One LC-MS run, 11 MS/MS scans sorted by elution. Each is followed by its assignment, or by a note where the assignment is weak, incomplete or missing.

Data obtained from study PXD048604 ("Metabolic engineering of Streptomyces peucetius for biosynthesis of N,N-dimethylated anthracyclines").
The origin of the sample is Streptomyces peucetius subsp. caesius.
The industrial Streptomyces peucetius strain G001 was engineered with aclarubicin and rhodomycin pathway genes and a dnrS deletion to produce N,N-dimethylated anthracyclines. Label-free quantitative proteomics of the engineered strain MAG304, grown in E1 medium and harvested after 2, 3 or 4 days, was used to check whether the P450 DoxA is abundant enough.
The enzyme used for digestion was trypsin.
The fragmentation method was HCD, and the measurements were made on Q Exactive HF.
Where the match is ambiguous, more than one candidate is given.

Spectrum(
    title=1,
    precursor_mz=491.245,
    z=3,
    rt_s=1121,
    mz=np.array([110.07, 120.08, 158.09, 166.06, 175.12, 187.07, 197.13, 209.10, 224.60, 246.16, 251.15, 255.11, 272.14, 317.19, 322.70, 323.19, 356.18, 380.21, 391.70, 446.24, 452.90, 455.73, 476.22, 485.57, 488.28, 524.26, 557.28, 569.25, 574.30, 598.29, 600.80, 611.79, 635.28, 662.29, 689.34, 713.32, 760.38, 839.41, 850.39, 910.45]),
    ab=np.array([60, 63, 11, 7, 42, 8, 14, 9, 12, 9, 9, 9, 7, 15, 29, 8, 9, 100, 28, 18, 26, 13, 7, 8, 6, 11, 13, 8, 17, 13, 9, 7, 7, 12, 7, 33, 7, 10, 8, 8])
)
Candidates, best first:
- DRSPAADDREIAR	secure, 99%
Formula: C58H98N22O23
Assigned peaks:
| m/z | ion |
|---|---|
| 158.09 | y_1-NH3 |
| 175.12 | y_1 |
| 187.07 | int AD |
| 246.16 | y_2 |
| 255.11 | b_2-NH3 |
| 272.14 | b_2 |
| 322.70 | y_5 2+ |
| 380.21 | y_6 2+ |
| 452.90 | y_12 3+ |
| 485.57 | precursor-NH3 3+ |
| 488.28 | y_4 |
| 598.29 | b_6 |
| 600.80 | y_11 2+ |
| 713.32 | b_7 |

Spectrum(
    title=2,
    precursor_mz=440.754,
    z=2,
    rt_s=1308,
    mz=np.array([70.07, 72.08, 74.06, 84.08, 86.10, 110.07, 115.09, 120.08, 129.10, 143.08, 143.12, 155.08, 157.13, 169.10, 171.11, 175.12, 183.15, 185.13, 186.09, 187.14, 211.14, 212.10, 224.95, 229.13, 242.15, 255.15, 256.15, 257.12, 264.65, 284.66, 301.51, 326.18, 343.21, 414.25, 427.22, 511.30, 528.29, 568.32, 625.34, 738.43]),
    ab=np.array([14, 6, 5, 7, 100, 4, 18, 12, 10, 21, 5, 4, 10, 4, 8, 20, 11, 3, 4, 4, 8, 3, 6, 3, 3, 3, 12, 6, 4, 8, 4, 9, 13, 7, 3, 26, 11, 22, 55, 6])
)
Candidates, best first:
- AALGGPAPAR	secure, 99%
Formula: C38H65N13O11
Assigned peaks:
| m/z | ion |
|---|---|
| 70.07 | immonium P |
| 86.10 | immonium L/I |
| 115.09 | a_2 |
| 143.08 | b_2 |
| 143.12 | int LG-CO |
| 155.08 | int GP |
| 157.13 | int AL-CO |
| 169.10 | int PA |
| 171.11 | int LG |
| 175.12 | y_1 |
| 185.13 | int AL |
| 212.10 | int GGP |
| 229.13 | y_2-NH3 |
| 242.15 | int ALG |
| 256.15 | y_5 2+ |
| 284.66 | y_6 2+ |
| 326.18 | y_3-NH3 |
| 343.21 | y_3 |
| 414.25 | y_4 |
| 511.30 | y_5 |
| 568.32 | y_6 |
| 625.34 | y_7 |
| 738.43 | y_8 |

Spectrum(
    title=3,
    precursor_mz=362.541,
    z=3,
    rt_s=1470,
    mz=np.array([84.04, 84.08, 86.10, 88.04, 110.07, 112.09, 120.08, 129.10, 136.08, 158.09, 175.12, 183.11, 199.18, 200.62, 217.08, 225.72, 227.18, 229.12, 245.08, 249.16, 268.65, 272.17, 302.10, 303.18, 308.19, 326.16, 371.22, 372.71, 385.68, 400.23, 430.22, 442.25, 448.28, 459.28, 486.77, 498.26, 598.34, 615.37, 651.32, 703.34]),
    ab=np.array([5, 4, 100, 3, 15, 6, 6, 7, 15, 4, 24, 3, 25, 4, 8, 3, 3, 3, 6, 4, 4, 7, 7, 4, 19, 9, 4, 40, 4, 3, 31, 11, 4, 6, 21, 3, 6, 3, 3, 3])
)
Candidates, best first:
- LLDEGVAGRR	secure, 99%
Formula: C45H80N16O15
Assigned peaks:
| m/z | ion |
|---|---|
| 84.04 | immonium E-H2O |
| 86.10 | immonium L/I |
| 88.04 | immonium D |
| 112.09 | immonium R-NH3 |
| 158.09 | y_1-NH3 |
| 175.12 | y_1 |
| 199.18 | a_2 |
| 217.08 | int DE-CO |
| 227.18 | b_2 |
| 229.12 | int LD |
| 245.08 | int DE |
| 302.10 | int DEG |
| 308.19 | y_6 2+ |
| 371.22 | y_3-NH3 |
| 372.71 | y_7 2+ |
| 430.22 | y_8 2+ |
| 442.25 | y_4-NH3 |
| 459.28 | y_4 |
| 486.77 | y_9 2+ |
| 598.34 | y_6-NH3 |
| 615.37 | y_6 |

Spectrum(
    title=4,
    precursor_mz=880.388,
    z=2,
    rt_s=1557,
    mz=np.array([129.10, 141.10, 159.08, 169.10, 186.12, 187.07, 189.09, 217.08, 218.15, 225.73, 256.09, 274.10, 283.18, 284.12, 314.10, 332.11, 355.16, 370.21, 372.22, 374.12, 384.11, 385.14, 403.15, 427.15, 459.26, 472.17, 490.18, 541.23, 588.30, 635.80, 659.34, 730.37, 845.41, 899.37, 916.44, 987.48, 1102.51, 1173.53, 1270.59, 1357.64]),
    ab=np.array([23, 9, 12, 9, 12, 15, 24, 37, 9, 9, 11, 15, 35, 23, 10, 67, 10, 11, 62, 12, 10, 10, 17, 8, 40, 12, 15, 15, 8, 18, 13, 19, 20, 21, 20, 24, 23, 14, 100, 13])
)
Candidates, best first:
- SEDASPADAADAAESPGKA	secure, 99%
Formula: C70H110N20O33
Assigned peaks:
| m/z | ion |
|---|---|
| 141.10 | int PA-CO |
| 159.08 | int AS |
| 169.10 | int PA |
| 186.12 | int GK |
| 187.07 | int DA |
| 189.09 | a_2 |
| 217.08 | b_2 |
| 218.15 | y_2 |
| 256.09 | int DAS-H2O |
| 274.10 | int DAS |
| 283.18 | int PGK |
| 284.12 | int PAD |
| 314.10 | b_3-H2O |
| 332.11 | b_3 |
| 355.16 | int PADA |
| 370.21 | int SPGK |
| 372.22 | y_4 |
| 385.14 | b_4-H2O |
| 403.15 | b_4 |
| 459.26 | y_5 |
| 472.17 | b_5-H2O |
| 490.18 | b_5 |
| 541.23 | int PADAAD |
| 588.30 | y_6 |
| 635.80 | y_14 2+ |
| 659.34 | y_7 |
| 730.37 | y_8 |
| 845.41 | y_9 |
| 916.44 | y_10 |
| 987.48 | y_11 |
| 1102.51 | y_12 |
| 1173.53 | y_13 |
| 1270.59 | y_14 |
| 1357.64 | y_15 |

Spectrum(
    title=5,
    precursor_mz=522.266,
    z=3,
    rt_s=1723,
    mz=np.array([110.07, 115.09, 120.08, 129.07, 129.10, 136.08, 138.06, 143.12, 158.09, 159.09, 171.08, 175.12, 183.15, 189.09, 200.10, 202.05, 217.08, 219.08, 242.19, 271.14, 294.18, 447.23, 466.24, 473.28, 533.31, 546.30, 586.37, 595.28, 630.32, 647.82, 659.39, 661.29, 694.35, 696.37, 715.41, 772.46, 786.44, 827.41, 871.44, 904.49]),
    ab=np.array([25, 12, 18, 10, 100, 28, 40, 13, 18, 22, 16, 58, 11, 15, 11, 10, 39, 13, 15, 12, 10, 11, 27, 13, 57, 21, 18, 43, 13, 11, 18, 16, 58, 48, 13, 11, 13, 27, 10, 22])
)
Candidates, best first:
- AM[+15.9949]AQKDPLVEYQR	secure, 99%
Formula: C67H109N19O22S
Assigned peaks:
| m/z | ion |
|---|---|
| 136.08 | immonium Y |
| 158.09 | y_1-NH3 |
| 175.12 | y_1 |
| 219.08 | b_2 |
| 466.24 | y_3 |
| 595.28 | y_4 |
| 661.29 | b_6 |
| 694.35 | y_5 |
| 904.49 | y_7 |

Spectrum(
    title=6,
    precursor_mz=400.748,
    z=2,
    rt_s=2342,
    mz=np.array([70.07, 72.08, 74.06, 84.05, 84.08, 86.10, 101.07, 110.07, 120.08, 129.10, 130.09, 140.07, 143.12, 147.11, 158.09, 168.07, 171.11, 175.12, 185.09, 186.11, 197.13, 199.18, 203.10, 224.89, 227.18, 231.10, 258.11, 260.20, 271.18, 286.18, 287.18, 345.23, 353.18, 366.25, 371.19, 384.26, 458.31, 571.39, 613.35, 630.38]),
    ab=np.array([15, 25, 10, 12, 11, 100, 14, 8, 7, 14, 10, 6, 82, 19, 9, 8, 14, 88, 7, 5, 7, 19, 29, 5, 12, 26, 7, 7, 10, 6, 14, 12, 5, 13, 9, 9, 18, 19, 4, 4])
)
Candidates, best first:
- GLQELIK	favoured, 80%
Assigned peaks:
| m/z | ion |
|---|---|
| 84.05 | immonium E-H2O |
| 84.08 | immonium K-NH3 |
| 86.10 | immonium L/I |
| 101.07 | immonium Q |
| 129.10 | y_1-H2O |
| 130.09 | y_1-NH3 |
| 143.12 | a_2 |
| 147.11 | y_1 |
| 171.11 | b_2 |
| 260.20 | y_2 |
| 271.18 | a_3 |
| 353.18 | int LQE-H2O |
| 371.19 | int LQE |
| 613.35 | y_5-NH3 |
| 630.38 | y_5 |

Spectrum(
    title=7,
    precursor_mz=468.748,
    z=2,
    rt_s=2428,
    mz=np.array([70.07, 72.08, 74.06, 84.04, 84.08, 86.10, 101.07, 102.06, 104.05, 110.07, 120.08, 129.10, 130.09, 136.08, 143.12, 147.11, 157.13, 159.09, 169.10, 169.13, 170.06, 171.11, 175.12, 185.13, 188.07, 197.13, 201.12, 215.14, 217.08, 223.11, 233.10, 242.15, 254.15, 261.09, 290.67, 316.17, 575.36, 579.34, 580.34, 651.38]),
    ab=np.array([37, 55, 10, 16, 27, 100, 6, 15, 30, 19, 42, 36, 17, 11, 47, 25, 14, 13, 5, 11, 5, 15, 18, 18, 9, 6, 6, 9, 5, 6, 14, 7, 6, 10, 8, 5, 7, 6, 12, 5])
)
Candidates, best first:
- METPAFIK	probable, 90%
Formula: C43H69N9O12S
Assigned peaks:
| m/z | ion |
|---|---|
| 70.07 | immonium P |
| 74.06 | immonium T |
| 84.04 | immonium E-H2O |
| 84.08 | immonium K-NH3 |
| 86.10 | immonium L/I |
| 102.06 | immonium E |
| 104.05 | immonium M |
| 120.08 | immonium F |
| 129.10 | y_1-H2O |
| 130.09 | y_1-NH3 |
| 147.11 | y_1 |
| 233.10 | a_2 |
| 261.09 | b_2 |
| 316.17 | int PAF |
| 575.36 | y_5 |

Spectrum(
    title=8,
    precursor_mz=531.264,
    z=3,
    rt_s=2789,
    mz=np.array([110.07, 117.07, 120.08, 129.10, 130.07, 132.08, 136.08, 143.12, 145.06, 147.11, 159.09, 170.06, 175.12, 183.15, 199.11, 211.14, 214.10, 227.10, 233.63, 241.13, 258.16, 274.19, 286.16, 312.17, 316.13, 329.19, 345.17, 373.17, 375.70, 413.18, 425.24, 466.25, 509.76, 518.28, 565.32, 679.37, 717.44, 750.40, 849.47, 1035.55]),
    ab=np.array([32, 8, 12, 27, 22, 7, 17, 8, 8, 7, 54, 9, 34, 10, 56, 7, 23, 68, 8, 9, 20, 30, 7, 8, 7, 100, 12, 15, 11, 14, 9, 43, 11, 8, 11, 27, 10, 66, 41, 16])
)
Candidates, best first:
- GSPEWWVANVHPGR	secure, 99%
Formula: C73H102N22O19
Assigned peaks:
| m/z | ion |
|---|---|
| 110.07 | immonium H |
| 117.07 | a_2 |
| 145.06 | b_2 |
| 159.09 | immonium W |
| 175.12 | y_1 |
| 199.11 | int PE-CO |
| 227.10 | int PE |
| 233.63 | y_4 2+ |
| 258.16 | int WV-CO |
| 286.16 | int WV |
| 312.17 | y_3-NH3 |
| 316.13 | int EW |
| 329.19 | y_3 |
| 345.17 | int WW-CO |
| 373.17 | int WW |
| 375.70 | y_7 2+ |
| 413.18 | int PEW |
| 425.24 | y_8 2+ |
| 466.25 | y_4 |
| 509.76 | y_9-NH3 2+ |
| 518.28 | y_9 2+ |
| 565.32 | y_5 |
| 679.37 | y_6 |
| 750.40 | y_7 |
| 849.47 | y_8 |
| 1035.55 | y_9 |

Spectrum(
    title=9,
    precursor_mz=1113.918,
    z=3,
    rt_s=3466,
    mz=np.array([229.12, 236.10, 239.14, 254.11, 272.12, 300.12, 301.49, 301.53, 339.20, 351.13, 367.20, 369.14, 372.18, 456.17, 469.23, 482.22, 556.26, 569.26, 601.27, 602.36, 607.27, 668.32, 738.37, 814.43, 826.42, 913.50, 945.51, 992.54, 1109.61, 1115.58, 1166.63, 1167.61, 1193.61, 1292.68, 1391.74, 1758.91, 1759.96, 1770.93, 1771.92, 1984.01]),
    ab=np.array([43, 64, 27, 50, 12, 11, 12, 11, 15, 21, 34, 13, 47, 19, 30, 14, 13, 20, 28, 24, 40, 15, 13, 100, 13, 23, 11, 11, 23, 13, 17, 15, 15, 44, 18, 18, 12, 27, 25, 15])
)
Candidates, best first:
- [+42.0106]-TIDPSSIPNFGGQPKPQAAGPAGPVVPDQDLVK	probable, 90%
Formula: C149H235N39O48
Assigned peaks:
| m/z | ion |
|---|---|
| 229.12 | int ID |
| 239.14 | b_2-H2O |
| 254.11 | int PSS-H2O |
| 272.12 | int PSS |
| 300.12 | int DPS |
| 372.18 | b_3 |
| 456.17 | int PDQD |
| 469.23 | b_4 |
| 556.26 | b_5 |
| 569.26 | int PDQDL |
| 601.27 | int PNFGGQ |
| 602.36 | y_5 |
| 668.32 | int PDQDLV |
| 738.37 | b_7-H2O |
| 814.43 | y_7 |
| 913.50 | y_8 |
| 992.54 | y_20 2+ |
| 1109.61 | y_10 |
| 1166.63 | y_11 |
| 1292.68 | y_26 2+ |
| 1391.74 | y_14 |
| 1758.91 | y_18 |

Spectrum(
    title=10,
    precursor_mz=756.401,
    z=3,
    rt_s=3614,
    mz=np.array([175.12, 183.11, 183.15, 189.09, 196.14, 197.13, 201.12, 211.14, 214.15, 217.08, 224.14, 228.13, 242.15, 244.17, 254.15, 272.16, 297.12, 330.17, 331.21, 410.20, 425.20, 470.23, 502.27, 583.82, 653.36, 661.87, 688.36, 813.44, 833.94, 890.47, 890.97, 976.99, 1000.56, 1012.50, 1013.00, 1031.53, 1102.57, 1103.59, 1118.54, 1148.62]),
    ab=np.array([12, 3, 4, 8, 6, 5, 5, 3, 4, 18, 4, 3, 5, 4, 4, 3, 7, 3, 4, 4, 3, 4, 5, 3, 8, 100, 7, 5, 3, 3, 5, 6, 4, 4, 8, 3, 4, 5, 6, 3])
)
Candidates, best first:
- SELSALQTDPPQWLQELRR	probable, 90%
Formula: C99H159N29O32
Assigned peaks:
| m/z | ion |
|---|---|
| 175.12 | y_1 |
| 183.11 | int LS-H2O |
| 189.09 | a_2 |
| 201.12 | int LS |
| 214.15 | int LQ-CO |
| 217.08 | b_2 |
| 242.15 | int LQ |
| 254.15 | int LSA-H2O |
| 272.16 | int LSA |
| 330.17 | b_3 |
| 470.23 | b_5-H2O |
| 653.36 | y_10-NH3 2+ |
| 661.87 | y_10 2+ |
| 833.94 | y_13 2+ |
| 890.47 | y_14 2+ |
| 890.97 | y_14 2+ iso1 |
| 1000.56 | y_7 |

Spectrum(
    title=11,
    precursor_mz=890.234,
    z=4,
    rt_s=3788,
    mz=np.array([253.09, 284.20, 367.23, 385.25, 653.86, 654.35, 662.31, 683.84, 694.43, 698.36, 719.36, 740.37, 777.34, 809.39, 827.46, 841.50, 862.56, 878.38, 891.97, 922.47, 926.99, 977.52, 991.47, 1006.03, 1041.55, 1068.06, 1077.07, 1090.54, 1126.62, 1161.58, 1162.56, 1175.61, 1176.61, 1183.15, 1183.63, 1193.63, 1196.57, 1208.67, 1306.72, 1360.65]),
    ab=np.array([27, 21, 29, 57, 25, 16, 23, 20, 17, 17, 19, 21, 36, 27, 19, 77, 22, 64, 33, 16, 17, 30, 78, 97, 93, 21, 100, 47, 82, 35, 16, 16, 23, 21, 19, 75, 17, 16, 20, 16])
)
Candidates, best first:
- LGLTPANVNGAGQIVAAGTAEQLAALAEDKPEGVRR	probable, 90%
Formula: C152H257N47O51
Assigned peaks:
| m/z | ion |
|---|---|
| 284.20 | b_3 |
| 367.23 | b_4-H2O |
| 385.25 | b_4 |
| 841.50 | y_7 |
| 926.99 | y_17 2+ |
| 977.52 | y_18 2+ |
| 1006.03 | y_19 2+ |
| 1041.55 | y_20 2+ |
| 1068.06 | y_21-H2O 2+ |
| 1077.07 | y_21 2+ |
| 1126.62 | y_22 2+ |
| 1176.61 | b_13-NH3 |
| 1183.15 | y_23 2+ |
| 1193.63 | b_13 |
| 1306.72 | b_14 |